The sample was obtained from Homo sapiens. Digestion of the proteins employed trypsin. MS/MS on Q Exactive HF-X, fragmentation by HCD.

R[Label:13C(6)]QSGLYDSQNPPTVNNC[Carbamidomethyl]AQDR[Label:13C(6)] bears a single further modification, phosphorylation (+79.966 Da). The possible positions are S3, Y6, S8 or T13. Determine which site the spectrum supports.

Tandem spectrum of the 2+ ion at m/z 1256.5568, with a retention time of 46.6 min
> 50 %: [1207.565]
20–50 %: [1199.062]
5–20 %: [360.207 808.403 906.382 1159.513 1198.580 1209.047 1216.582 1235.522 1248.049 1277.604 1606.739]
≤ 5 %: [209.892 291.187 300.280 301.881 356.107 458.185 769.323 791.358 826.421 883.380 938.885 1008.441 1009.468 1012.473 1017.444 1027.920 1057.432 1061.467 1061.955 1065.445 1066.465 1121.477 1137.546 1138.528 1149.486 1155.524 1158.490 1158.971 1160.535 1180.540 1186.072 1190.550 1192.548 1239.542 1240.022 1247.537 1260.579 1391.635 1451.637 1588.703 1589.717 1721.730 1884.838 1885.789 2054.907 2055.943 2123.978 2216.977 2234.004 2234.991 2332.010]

With the modification at S3, the peptide reads R[Label:13C(6)]QS[Phospho]GLYDSQNPPTVNNC[Carbamidomethyl]AQDR[Label:13C(6)]. S3 accounts for b(3) at 458.185, y(16) at 1884.838 and y(18) at 2054.907, which Y6 cannot do. S3, not S8, is consistent with b(7) at 906.382, y(14) at 1606.739 and y(18) at 2054.907. What is seen for b(7) at 906.382, y(11) at 1277.604 and y(14) at 1606.739 fits S3 and does not fit T13.

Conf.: high
Ions assigned: 769.32 y(6), 883.38 y(7), 1180.54 y(10), 1277.60 y(11), 1391.64 y(12), 1606.74 y(14), 1721.73 y(15), 1884.84 y(16), 2054.91 y(18), 291.19 b(2), 458.19 b(3), 791.36 b(6), 906.38 b(7), 1121.48 b(9), 1235.52 b(10), 2216.98 b(19), 2332.01 b(20), 1066.47 y(9)-NH3, 1260.58 y(11)-NH3, 1588.70 y(14)-H2O, 1589.72 y(14)-NH3, 2123.98 y(19)-H3PO4, 360.21 b(3)-H3PO4, 808.40 b(7)-H3PO4, 1137.55 b(10)-H3PO4, 2234.00 b(20)-H3PO4, 1207.57 precursor-H3PO4^2, 1247.54 precursor-H2O^2, 1248.05 precursor-NH3^2, 2234.99 b(20)-H3PO4 iso1